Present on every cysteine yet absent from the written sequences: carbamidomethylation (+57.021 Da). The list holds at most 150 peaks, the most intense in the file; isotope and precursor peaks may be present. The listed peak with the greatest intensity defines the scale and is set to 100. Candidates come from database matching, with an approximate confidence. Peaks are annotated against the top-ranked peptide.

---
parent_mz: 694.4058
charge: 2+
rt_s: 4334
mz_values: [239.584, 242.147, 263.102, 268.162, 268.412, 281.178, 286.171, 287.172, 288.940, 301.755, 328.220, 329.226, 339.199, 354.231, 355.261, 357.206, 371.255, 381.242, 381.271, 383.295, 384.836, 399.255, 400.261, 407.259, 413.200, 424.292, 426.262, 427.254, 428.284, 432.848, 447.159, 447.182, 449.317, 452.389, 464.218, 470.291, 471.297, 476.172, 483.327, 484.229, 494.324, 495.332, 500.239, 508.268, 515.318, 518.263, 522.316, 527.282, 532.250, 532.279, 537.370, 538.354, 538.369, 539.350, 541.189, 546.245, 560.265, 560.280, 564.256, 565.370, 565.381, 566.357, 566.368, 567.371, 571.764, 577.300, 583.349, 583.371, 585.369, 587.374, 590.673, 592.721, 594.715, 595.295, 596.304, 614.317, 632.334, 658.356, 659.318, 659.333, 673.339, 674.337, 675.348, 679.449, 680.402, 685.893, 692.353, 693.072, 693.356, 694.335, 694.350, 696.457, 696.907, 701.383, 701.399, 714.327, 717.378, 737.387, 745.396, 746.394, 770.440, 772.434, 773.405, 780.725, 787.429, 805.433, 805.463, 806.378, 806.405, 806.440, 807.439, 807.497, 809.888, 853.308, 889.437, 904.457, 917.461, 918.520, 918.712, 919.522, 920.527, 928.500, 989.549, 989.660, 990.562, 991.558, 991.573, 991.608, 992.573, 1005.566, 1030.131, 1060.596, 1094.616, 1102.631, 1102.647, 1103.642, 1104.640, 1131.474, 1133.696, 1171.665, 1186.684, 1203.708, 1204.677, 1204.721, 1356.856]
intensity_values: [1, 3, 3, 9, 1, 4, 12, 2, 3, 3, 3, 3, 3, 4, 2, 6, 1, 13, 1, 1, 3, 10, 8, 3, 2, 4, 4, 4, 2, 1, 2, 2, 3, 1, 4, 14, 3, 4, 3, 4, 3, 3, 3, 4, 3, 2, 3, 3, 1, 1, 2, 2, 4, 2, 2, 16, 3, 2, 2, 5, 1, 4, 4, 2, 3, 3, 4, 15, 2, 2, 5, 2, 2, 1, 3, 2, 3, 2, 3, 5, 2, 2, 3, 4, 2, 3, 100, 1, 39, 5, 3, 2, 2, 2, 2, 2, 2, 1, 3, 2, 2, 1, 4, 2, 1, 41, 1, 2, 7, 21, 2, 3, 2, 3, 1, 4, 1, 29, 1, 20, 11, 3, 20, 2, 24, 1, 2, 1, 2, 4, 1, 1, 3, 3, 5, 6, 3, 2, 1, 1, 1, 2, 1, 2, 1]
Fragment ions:
* 268.162 = b3-H2O
* 286.171 = b3
* 287.172 = b3 isotope
* 328.220 = ITL internal
* 381.242 = b4-H2O
* 399.255 = b4
* 413.200 = LPSD internal
* 447.182 = PSDF internal
* 470.291 = b5
* 471.297 = b5 isotope
* 508.268 = y4
* 546.245 = PSDFV internal
* 565.370 = b6-H2O
* 566.368 = b6-H2O isotope
* 567.371 = b6-H2O 2nd isotope
* 577.300 = y5-H2O
* 583.371 = b6
* 595.295 = y5
* 674.337 = y6-H2O
* 685.893 = p-NH3++
* 692.353 = y6
* 693.356 = y6 isotope
* 696.457 = b7
* 787.429 = y7-H2O
* 805.433 = y7
* 918.520 = y8
* 919.522 = y8 isotope
* 920.527 = y8 2nd isotope
* 989.549 = y9
* 1102.647 = y10
* 1103.642 = y10 isotope
* 1104.640 = y10 2nd isotope
Proposed sequence: AITLALLPSDFVK - 0.99
Theoretical neutral mass: 1386.8123 Da
Mass error: -10.9 ppm
Bond coverage: 7 of 12
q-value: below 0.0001

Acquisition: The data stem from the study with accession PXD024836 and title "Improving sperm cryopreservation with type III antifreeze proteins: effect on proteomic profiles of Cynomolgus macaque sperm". Sample details: organism: Macaca fascicularis; material: sperm. The proteins underwent trypsin digestion. Instrument used: timsTOF Pro.